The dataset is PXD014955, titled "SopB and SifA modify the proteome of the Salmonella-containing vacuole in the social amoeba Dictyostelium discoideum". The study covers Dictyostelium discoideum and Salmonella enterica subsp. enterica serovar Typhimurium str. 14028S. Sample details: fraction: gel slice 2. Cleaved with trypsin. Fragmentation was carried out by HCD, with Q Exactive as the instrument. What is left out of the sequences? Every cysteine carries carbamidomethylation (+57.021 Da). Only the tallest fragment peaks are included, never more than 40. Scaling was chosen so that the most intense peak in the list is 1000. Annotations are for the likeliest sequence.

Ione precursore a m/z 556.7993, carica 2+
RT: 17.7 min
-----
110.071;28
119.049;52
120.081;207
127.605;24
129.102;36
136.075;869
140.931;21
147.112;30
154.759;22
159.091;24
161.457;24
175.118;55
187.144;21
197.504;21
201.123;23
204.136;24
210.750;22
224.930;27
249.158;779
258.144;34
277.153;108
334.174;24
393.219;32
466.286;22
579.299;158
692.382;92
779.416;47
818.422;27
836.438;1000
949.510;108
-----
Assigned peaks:
175.12	y1
393.22	y3
579.30	y4
692.38	y5
779.42	y6
836.44	y7
949.51	y8
277.15	b2
334.17	b3
818.42	y7-H2O
249.16	a2
201.12	internal SL
258.14	internal IGS
120.08	imm. F
136.08	imm. Y
159.09	imm. W
Best hit: YIGSLWFAR (99%)
Modified residues: none | Formula: C55H77N13O12 | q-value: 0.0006 | From protein: eIF-2-alpha kinase activator GCN1 (gcn1, Q54WR2) | Position in protein: 1130-1138 | Precursor neutral mass: 1111.584 Da